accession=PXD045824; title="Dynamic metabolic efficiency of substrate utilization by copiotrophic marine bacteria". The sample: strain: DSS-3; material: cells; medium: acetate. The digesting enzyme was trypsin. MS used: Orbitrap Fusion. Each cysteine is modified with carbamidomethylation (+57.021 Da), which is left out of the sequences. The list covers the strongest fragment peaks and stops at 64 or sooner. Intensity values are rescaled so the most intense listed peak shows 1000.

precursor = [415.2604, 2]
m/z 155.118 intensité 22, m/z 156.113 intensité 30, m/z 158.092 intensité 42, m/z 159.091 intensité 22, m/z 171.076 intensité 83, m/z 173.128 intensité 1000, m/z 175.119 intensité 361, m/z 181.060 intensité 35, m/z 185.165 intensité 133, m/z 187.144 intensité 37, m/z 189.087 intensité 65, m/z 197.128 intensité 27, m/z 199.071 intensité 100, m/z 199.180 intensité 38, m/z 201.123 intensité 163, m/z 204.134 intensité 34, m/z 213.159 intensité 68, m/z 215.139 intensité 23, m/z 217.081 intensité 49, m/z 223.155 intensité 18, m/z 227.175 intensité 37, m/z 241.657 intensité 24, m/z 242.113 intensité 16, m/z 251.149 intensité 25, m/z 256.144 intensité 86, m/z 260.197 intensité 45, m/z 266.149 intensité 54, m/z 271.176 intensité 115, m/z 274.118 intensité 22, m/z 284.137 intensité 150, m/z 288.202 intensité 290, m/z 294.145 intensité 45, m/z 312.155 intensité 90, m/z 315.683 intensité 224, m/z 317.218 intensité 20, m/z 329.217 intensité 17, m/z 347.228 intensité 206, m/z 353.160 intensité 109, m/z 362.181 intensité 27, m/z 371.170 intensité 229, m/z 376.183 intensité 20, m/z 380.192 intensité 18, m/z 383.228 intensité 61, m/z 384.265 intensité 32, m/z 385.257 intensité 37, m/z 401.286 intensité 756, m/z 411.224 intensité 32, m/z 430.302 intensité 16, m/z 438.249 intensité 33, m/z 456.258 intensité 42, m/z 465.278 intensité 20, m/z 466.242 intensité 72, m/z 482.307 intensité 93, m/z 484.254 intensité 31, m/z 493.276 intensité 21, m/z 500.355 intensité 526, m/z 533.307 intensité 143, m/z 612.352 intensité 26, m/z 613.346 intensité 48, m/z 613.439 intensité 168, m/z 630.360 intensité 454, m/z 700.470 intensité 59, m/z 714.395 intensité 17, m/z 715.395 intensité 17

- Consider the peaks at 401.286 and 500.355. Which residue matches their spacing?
  The peaks are 99.069 apart, matching valine (V) with residue mass 99.068.

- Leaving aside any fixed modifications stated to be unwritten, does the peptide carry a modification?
  The answer is no.

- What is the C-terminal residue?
  Arginine (R)

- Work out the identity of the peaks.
  y1 +R 175.119 | y2 +L 288.202 | y3 +I 401.286 | y4 +V 500.355 | y5 +L 613.439 | y6 +S 700.470 | b2 +ES 217.081 | y1-17 158.092 | y2-17 271.176 | b2-18 199.071 | b3-18 312.155 | b4-18 411.224 | a2 189.087

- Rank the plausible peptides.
  ESLVILR [99%]
Probable second peptide in the scan: TVPWSIK (2+, m/z 415.74): b2 201.123 | y2 260.197 | y3 347.228 | b4 484.254 | y4 533.307 | y5 630.360